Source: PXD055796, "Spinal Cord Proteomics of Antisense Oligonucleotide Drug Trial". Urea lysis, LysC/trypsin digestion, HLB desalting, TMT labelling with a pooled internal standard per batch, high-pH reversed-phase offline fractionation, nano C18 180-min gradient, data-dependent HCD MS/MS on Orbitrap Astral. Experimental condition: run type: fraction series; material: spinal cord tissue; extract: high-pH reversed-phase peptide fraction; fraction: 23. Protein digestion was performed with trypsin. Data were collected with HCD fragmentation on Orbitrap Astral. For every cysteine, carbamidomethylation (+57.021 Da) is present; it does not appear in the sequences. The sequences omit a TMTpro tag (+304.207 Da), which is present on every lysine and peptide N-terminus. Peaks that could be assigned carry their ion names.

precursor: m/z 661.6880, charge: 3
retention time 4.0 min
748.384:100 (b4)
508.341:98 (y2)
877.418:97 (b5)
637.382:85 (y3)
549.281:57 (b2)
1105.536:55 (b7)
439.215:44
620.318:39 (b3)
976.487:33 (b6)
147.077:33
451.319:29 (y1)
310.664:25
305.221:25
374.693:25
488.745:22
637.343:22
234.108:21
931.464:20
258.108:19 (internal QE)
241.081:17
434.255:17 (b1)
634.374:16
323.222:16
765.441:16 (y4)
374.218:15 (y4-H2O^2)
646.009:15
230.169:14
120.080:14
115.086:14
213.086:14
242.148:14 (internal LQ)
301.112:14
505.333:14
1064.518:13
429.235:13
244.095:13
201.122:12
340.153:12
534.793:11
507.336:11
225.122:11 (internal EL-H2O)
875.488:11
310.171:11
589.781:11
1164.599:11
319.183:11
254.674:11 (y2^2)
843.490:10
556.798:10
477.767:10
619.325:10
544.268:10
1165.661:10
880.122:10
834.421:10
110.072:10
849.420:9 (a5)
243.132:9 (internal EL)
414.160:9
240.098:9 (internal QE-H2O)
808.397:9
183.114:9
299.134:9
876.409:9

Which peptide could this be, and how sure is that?
EDAQEVELQEGK (99%)

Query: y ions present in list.
y1, y2, y3 and y4.

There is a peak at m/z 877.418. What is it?
The signal at m/z 877.418 corresponds to b5, namely the first 5 residues (EDAQE), charge 1+.

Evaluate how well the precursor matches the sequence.
Against the calculated m/z of 661.6891, the error is -1.6 ppm.